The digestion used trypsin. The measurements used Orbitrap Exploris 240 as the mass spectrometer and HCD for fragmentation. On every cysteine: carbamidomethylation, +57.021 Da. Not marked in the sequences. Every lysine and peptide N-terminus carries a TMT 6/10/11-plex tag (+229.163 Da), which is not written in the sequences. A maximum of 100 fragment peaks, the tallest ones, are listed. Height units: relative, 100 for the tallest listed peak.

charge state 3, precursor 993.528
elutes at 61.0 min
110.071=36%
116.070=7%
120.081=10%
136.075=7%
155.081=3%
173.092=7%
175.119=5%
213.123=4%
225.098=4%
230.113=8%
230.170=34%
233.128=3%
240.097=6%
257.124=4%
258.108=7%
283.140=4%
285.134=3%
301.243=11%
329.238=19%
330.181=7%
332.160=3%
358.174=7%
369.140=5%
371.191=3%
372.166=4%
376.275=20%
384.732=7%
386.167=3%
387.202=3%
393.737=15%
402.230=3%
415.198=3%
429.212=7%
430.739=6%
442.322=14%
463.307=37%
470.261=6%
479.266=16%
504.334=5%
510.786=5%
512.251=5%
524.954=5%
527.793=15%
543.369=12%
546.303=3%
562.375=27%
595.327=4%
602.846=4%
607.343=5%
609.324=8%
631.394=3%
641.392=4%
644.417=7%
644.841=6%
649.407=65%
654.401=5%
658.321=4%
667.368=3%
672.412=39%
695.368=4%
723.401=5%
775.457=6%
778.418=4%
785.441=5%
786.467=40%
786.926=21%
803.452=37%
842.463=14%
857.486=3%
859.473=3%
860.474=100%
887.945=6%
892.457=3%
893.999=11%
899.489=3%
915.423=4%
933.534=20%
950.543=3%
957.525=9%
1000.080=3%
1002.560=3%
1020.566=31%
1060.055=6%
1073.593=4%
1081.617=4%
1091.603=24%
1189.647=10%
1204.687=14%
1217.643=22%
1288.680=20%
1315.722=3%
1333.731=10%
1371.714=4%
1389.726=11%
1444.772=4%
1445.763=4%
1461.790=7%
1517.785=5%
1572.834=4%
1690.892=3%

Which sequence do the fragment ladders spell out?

The precursor sits at m/z 993.528 with charge 3+, so the neutral mass is 2977.562 Da.

y series, C-terminal residue first, counted from water plus a proton (19.018):
y1 376.275: +357.257 = K(+229.16)
y2 463.307: +87.032 = S
y3 562.375: +99.068 = V
y4 649.407: +87.032 = S
y5 786.467: +137.060 = H
y6 933.534: +147.067 = F
y7 1020.566: +87.032 = S
y8 1091.603: +71.037 = A
y9 1204.687: +113.084 = L/I
y10 1333.731: +129.044 = E
y11 1461.790: +128.059 = Q
y13 1690.892: +229.102 = perhaps Q + T (order unknown)
Last y ion to MH+: 1287.68 = residues not identified by this step

b ions in order from the N-terminus, measured from a proton (1.007):
b1 329.238: +328.231 = V with the terminal +229.16
b2 442.322: +113.084 = L/I
b3 543.369: +101.047 = T
b4 672.412: +129.043 = E
b5 803.452: +131.040 = M
b6 860.474: +57.022 = G
b7 957.525: +97.051 = P
b9 1217.643: +260.118 = perhaps L/I + M(+15.99), or P + Y (order unknown)
b10 1288.680: +71.037 = A
b11 1389.726: +101.046 = T
b12 1517.785: +128.059 = Q

Together the steps give VLTEMGP<gap 260.118>ATQQELASFHSVSK, with each open stretch written as its mass. Mass does not tell L from I, so L stands for either.

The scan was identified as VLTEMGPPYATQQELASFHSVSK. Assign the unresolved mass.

260.118: PY, 260.116 by calculation
Peptide mass: 2977.562 Da (calculated).

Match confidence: almost certain
Peak labels:
m/z 376.275: y1
m/z 463.307: y2
m/z 562.375: y3
m/z 649.407: y4
m/z 786.467: y5
m/z 393.737: y5++
m/z 933.534: y6
m/z 1020.566: y7
m/z 510.786: y7++
m/z 1091.603: y8
m/z 546.303: y8++
m/z 1204.687: y9
m/z 602.846: y9++
m/z 1333.731: y10
m/z 667.368: y10++
m/z 1461.790: y11
m/z 1690.892: y13
m/z 1060.055: y17++
m/z 329.238: b1
m/z 442.322: b2
m/z 543.369: b3
m/z 672.412: b4
m/z 803.452: b5
m/z 860.474: b6
m/z 957.525: b7
m/z 1217.643: b9
m/z 1288.680: b10
m/z 1389.726: b11
m/z 1517.785: b12
m/z 631.394: y4-H2O
m/z 384.732: y5-H2O++
m/z 1002.560: y7-H2O
m/z 1073.593: y8-H2O
m/z 1315.722: y10-H2O
m/z 1444.772: y11-NH3
m/z 654.401: b4-H2O
m/z 785.441: b5-H2O
m/z 842.463: b6-H2O
m/z 1371.714: b11-H2O
m/z 301.243: a1
m/z 644.417: a4
m/z 775.457: a5
m/z 1189.647: a9
m/z 155.081: internal GP
m/z 173.092: internal AT
m/z 225.098: internal HS
m/z 230.113: internal TQ
m/z 240.097: internal QE-H2O
m/z 257.124: internal QQ
m/z 258.108: internal QE
m/z 285.134: internal FH
m/z 332.160: internal PYA
m/z 358.174: internal PPY
m/z 371.191: internal QEL
m/z 372.166: internal SFH
m/z 386.167: internal QQE
m/z 415.198: internal GPPY
m/z 429.212: internal PPYA
m/z 658.321: internal PPYATQ
m/z 110.071: imm H
m/z 120.081: imm F
m/z 136.075: imm Y
m/z 230.170: whole tag
m/z 1445.763: y11-NH3 isotope